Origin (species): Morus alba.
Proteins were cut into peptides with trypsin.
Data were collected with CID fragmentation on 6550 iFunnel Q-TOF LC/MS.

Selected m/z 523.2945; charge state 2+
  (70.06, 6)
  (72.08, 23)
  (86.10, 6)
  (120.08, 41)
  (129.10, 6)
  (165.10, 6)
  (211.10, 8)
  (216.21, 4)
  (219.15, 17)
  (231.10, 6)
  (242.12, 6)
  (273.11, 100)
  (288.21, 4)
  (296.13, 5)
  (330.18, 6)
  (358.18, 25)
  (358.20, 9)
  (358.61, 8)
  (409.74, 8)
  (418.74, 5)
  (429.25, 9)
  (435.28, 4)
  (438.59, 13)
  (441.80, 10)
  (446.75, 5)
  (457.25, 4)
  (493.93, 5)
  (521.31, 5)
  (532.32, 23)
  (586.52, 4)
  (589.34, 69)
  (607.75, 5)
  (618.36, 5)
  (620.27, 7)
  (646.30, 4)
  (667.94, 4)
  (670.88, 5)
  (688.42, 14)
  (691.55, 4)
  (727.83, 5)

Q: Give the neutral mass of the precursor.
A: 1044.574 Da, found by subtracting 1.00728 from the m/z and multiplying the difference by 2.

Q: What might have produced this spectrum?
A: (-17.03)-QVFVGPFLR
Chance of being right: 98%

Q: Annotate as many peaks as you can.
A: 72.08 = imm V, 86.10 = imm L/I, 120.08 = imm F, 211.10 = b2, 330.18 = a3, 358.18 = b3, 429.25 = a4, 457.25 = b4, 532.32 = y4, 589.34 = y5, 688.42 = y6

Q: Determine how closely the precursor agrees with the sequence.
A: Calculation gives m/z 523.2951, hence an error of -1.2 ppm.

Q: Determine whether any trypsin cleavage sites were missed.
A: It has none.

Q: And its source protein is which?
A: Polyadenylate-binding protein (L484_027495, W9RY32, Morus notabilis), residues 187 to 195.

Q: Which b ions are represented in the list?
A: b2, b3 and b4.